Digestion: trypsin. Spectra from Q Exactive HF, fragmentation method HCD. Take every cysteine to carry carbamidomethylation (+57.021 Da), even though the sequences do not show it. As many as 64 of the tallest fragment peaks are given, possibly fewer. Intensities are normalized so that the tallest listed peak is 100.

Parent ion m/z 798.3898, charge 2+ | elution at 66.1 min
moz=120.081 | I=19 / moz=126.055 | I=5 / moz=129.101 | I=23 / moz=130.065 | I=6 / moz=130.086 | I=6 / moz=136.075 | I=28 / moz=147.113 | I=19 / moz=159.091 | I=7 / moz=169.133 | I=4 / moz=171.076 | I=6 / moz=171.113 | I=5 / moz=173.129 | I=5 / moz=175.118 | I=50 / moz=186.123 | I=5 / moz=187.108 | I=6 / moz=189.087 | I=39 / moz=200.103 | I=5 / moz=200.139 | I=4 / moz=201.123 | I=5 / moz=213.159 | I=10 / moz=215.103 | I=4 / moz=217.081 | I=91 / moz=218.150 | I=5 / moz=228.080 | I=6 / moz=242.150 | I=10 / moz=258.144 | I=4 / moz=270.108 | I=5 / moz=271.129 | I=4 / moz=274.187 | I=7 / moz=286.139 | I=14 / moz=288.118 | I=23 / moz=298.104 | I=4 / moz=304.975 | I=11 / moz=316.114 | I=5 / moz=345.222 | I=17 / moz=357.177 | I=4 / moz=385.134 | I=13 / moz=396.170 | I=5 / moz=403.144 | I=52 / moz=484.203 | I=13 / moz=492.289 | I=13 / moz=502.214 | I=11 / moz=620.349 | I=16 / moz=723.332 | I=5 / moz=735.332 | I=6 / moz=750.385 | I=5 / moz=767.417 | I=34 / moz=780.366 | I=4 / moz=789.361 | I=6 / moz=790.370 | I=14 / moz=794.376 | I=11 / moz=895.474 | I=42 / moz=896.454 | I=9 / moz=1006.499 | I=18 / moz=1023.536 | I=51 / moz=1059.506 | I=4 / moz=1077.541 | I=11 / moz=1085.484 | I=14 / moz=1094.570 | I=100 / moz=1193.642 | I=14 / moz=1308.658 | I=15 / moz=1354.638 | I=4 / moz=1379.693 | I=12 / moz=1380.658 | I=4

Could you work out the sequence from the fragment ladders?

The precursor ion at m/z 798.3898 carries charge 2+, so its neutral mass is 1594.765 Da.

y ions read from the C-terminal end; the starting point is water plus a proton (19.018):
y1 175.118: +156.100 = R
y2 274.187: +99.069 = V
y3 345.222: +71.035 = A
y4 492.289: +147.067 = F
y5 620.349: +128.060 = Q
y6 767.417: +147.068 = F
y7 895.474: +128.057 = Q
y8 1023.536: +128.062 = Q
y9 1094.570: +71.034 = A
y10 1193.642: +99.072 = V
y11 1308.658: +115.016 = D
y12 1379.693: +71.035 = A
Gap between the last y ion and the whole peptide (MH+): 216.08 = a gap that fits D + T, or E + S (order open)

b series read N-terminus first; origin at a proton (1.007):
b2 217.081: +216.074 = a gap that fits D + T, or E + S (order open)
b3 288.118: +71.037 = A
b4 403.144: +115.026 = D
b5 502.214: +99.070 = V

Putting the steps together: {216.074}ADVAQQFQFAVR. This is not a full sequence.

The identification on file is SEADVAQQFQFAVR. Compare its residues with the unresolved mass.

216.074 Da is SE, whose residues add up to 216.075.
The peptide's calculated mass is 1594.774 Da.

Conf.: 0.99
Annotated peaks:
120.081,immonium F
171.113,int(VA)
175.118,y1
187.108,int(DV-CO)
189.087,a2
200.103,int(AQ)
215.103,int(DV)
217.081,b2
270.108,b3-H2O
274.187,y2
286.139,int(ADV)
288.118,b3
298.104,int(EAD-H2O)
316.114,int(EAD)
345.222,y3
357.177,int(ADVA)
385.134,b4-H2O
403.144,b4
484.203,b5-H2O
492.289,y4
502.214,b5
620.349,y5
750.385,y6-NH3
767.417,y6
895.474,y7
1006.499,y8-NH3
1023.536,y8
1077.541,y9-NH3
1094.570,y9
1193.642,y10
1308.658,y11
1379.693,y12